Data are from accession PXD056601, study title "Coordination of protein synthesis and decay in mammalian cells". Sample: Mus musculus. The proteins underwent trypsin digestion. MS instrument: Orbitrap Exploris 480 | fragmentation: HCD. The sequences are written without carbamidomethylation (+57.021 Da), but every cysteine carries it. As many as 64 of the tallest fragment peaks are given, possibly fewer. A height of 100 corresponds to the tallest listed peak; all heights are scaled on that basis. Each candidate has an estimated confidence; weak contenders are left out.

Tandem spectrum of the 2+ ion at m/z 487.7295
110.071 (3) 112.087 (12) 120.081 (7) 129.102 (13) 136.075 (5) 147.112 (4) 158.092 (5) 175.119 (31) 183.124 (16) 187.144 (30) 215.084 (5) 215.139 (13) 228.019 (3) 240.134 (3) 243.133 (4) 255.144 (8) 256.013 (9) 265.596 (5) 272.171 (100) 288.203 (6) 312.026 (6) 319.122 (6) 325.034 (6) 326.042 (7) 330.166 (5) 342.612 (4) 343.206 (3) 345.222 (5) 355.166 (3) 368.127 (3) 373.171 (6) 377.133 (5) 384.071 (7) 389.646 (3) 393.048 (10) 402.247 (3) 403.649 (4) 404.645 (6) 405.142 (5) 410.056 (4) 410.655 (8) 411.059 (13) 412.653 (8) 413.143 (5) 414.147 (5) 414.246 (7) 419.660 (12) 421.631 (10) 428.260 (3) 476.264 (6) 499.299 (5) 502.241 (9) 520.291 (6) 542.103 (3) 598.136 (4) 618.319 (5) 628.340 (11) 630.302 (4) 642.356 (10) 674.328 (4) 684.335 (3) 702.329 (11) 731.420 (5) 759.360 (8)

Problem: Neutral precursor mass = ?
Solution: 973.444 Da. Working: subtract the proton mass 1.00728 from the m/z, then multiply by 2.

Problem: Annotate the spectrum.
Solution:
  175.119 y1
  272.171 y2
  499.299 y4
  628.340 y5
  158.092 y1-NH3
  255.144 y2-NH3
  319.122 a2
  112.087 immonium R-NH3

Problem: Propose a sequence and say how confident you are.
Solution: CWELNPR [95%]

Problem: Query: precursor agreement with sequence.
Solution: The calculated m/z comes out at 487.7293, for an error of +0.5 ppm.

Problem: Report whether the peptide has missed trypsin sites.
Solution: Missed sites: 0.

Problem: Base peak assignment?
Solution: The annotation at m/z 272.171 is y2, which stands for the last 2 residues (PR), charge 1+.